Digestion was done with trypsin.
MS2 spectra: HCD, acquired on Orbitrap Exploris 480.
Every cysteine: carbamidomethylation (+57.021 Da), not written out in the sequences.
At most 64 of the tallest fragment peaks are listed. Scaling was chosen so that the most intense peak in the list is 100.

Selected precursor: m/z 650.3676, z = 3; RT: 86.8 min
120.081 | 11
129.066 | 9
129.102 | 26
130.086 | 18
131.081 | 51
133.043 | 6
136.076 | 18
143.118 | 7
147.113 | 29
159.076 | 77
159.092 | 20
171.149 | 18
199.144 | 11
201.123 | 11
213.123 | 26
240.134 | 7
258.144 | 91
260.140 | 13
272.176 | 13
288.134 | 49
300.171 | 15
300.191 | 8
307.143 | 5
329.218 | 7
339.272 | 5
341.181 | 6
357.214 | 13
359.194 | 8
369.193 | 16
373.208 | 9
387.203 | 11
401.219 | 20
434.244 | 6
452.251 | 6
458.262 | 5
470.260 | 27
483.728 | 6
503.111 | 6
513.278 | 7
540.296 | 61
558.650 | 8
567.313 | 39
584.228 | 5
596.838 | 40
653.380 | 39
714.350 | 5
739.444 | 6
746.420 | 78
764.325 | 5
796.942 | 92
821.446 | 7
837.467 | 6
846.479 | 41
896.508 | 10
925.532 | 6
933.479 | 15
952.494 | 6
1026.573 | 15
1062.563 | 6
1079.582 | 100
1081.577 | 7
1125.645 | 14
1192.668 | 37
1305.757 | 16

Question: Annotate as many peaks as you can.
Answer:
129.102	y1-H2O
130.086	y1-NH3
131.081	a2
147.113	y1
159.076	b2
159.092	immonium W
171.149	internal VV-CO
199.144	internal VV
201.123	internal VT
240.134	b3-H2O
258.144	b3
260.140	internal TW-CO
272.176	internal WL-CO
288.134	internal TW
300.171	internal WL
300.191	internal VVT
329.218	a4
357.214	b4
369.193	internal VTW-H2O
373.208	y3
387.203	internal VTW
401.219	internal TWL
452.251	y4-H2O
458.262	b5
470.260	y4
513.278	internal PTRAS
540.296	y10++
567.313	y5
596.838	y11++
653.380	y12++
746.420	y13++
796.942	y14++
837.467	b16++
846.479	y15++
1062.563	y10-NH3
1079.582	y10
1192.668	y11
1305.757	y12

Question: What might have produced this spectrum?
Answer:
1. SAVVTWLLPTRASPPPEK	0.99

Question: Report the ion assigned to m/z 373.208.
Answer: For m/z 373.208, the assignment is y3: the last 3 residues (PEK), charge 1+.

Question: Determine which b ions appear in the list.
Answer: b2, b3, b4, b5 and b16.

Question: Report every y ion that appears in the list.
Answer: y1, y3, y4, y5, y10, y11, y12, y13, y14 and y15.